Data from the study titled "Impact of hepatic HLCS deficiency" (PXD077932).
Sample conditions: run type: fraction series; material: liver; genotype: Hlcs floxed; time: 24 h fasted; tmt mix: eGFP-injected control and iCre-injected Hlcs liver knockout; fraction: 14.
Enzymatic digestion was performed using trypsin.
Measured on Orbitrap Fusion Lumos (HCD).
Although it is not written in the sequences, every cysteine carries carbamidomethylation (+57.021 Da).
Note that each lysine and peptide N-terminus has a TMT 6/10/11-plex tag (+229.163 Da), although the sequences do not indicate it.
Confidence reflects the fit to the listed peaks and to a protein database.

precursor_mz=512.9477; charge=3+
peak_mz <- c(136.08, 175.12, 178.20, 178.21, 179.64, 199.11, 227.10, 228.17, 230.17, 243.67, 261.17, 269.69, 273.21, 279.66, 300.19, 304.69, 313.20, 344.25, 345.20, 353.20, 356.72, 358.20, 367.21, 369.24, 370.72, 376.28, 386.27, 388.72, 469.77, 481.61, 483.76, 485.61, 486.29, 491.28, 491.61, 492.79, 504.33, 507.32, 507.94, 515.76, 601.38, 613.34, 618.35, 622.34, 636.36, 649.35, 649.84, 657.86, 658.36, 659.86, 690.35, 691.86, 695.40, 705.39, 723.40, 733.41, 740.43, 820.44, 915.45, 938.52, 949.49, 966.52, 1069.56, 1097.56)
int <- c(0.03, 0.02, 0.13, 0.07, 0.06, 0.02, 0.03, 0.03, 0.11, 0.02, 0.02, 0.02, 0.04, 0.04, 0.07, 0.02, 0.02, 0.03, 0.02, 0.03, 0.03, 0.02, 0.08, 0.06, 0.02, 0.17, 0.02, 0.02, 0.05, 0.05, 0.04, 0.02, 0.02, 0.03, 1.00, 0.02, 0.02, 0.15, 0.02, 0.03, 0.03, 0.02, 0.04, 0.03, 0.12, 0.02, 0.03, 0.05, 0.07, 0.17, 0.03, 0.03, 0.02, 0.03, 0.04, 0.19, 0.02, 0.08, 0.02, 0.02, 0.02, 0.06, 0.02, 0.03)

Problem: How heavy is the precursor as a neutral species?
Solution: 1535.821 Da [(m/z − 1.00728) × 3].

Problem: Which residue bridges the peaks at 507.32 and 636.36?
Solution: Between the peaks lies a gap of 129.04, matching glutamate (E), for which the residue mass is 129.04.

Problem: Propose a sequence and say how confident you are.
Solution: RPM[+15.9949]SSPEMK
Probability: 99%

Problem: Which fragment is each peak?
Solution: 230.17 -> cleaved tag | 358.20 -> y4-H2O++ | 367.21 -> y4++ | 376.28 -> y1 | 386.27 -> b1 | 491.61 -> parent-CH4SO+++ | 507.32 -> y2 | 515.76 -> b7++ | 613.34 -> b3-NH3 | 618.35 -> y3-H2O | 636.36 -> y3 | 733.41 -> y4 | 740.43 -> b5-CH4SO | 820.44 -> y5 | 966.52 -> b7-CH4SO | 1097.56 -> b8-CH4SO

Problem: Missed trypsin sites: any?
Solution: Zero missed sites.

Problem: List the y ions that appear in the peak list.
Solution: y1, y2, y3, y4 and y5.

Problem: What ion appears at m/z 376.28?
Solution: m/z 376.28 represents y1, namely the last residue (K), charge 1+.

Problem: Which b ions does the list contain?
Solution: b1 and b7.